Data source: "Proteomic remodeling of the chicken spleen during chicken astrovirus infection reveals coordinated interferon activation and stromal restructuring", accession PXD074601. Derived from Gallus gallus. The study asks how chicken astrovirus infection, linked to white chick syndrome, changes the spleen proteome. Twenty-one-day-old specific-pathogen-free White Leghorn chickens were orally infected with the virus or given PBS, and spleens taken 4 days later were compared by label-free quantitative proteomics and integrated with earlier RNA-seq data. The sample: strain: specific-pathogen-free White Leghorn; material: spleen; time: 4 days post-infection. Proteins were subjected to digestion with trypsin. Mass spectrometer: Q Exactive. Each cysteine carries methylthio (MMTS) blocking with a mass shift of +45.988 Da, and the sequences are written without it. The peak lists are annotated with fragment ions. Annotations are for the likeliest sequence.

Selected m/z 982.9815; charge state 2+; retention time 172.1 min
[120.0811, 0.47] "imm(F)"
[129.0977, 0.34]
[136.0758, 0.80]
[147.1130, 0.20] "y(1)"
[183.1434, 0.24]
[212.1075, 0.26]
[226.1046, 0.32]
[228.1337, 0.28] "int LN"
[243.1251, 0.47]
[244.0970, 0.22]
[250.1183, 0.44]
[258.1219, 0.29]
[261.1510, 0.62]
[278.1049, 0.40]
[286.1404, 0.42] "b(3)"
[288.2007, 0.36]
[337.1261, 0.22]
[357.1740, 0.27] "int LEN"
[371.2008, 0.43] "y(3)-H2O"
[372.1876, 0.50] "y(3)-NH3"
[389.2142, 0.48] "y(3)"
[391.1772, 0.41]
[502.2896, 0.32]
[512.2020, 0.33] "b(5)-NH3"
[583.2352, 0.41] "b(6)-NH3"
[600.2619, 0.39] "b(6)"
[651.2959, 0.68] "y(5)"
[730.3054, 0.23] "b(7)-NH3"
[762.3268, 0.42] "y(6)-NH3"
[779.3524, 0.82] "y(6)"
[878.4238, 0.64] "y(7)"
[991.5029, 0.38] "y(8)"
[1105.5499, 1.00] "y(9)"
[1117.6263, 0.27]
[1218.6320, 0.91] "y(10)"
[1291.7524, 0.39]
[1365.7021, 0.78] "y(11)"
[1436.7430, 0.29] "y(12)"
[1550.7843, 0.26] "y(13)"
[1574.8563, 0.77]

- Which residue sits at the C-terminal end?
  Lysine (K)

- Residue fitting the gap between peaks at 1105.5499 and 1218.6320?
  The residue matching the gap of 113.0821 is leucine or isoleucine (L/I), residue mass 113.0841.

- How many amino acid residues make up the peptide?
  It has 17 residues.

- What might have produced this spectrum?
  GDLENAFLNLVQCIQNK, probability 99%

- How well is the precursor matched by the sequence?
  Calculated m/z: 982.9821; error: -0.6 ppm.

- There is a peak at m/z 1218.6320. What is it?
  Ion y(10) is the peak at m/z 1218.6320: the last 10 residues (LNLVQCIQNK), charge 1+.

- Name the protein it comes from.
  Annexin A2 (ANXA2, P17785), residues 250 to 266.